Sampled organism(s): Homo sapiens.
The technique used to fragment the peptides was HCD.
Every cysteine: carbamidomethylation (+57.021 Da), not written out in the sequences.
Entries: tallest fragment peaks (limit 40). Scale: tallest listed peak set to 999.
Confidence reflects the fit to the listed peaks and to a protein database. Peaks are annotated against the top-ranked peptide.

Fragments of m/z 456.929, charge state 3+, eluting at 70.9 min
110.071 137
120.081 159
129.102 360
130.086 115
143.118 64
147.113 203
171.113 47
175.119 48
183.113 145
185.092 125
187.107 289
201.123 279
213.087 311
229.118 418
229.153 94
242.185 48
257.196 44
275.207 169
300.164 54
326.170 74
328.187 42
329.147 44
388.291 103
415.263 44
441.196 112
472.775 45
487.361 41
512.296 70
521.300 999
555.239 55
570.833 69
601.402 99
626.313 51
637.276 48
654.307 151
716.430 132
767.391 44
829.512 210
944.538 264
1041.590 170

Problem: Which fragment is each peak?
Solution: 147.113 [y1], 275.207 [y2], 388.291 [y3], 487.361 [y4], 601.402 [y5], 716.430 [y6], 829.512 [y7], 415.263 [y7^2], 944.538 [y8], 472.775 [y8^2], 1041.590 [y9], 521.300 [y9^2], 570.833 [y10^2], 229.118 [b2], 328.187 [b3], 129.102 [y1-H2O], 130.086 [y1-NH3], 257.196 [y2-H2O], 512.296 [y9-H2O^2], 201.123 [a2], 185.092 [int(PD-CO)], 213.087 [int(PD)], 242.185 [int(IK)], 326.170 [int(PDL)], 329.147 [int(DNV)], 441.196 [int(PDLD)], 555.239 [int(PDLDN)], 654.307 [int(PDLDNV)]

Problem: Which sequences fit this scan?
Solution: LDVPDLDNVIKK [99%]